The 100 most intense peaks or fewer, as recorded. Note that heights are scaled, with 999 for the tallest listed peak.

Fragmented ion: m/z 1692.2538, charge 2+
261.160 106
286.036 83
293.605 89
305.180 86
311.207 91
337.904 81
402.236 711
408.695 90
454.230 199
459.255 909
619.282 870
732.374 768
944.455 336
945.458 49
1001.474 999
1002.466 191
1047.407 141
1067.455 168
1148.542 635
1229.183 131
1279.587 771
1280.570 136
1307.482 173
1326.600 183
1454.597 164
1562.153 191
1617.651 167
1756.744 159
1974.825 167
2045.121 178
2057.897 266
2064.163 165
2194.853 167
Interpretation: LFPAGLDQTDMHGDSEYNIMFGPDIC(cam)GPGTK
Conf.: highly likely
Modified residues: carbamidomethylation on C26
Error: -0.4 ppm
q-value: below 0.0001
Order taken from the database: L1-F2, P3-H12, G13-I19, P23-D24, G29-K31
Peaks accounted for: y3 = 305.18 | y4 = 402.24 | y5 = 459.26 | y6 = 619.28 | y7 = 732.37 | y9 = 944.46 | y10 = 1001.47 | y11 = 1148.54 | y12 = 1279.59 | y19 = 2057.90 | y29^2 = 1562.15 | b2 = 261.16 | b12 = 1326.60 | b18-17 = 1974.83 | b26-17^2 = 1454.60 | int PAGLD = 454.23 | y9 iso1 = 945.46

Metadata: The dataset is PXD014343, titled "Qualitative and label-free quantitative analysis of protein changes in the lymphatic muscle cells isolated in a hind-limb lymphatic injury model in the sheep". The sample was sourced from Ovis aries. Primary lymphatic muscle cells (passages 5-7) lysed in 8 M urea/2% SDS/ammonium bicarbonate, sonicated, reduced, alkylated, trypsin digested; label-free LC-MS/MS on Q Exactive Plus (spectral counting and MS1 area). Sample details: material: primary lymphatic muscle cells (cultured); medium: DMEM high glucose with 10% fetal bovine serum; pooling: cells pooled from three sheep by leg of origin. Peptides were produced with trypsin as the protease.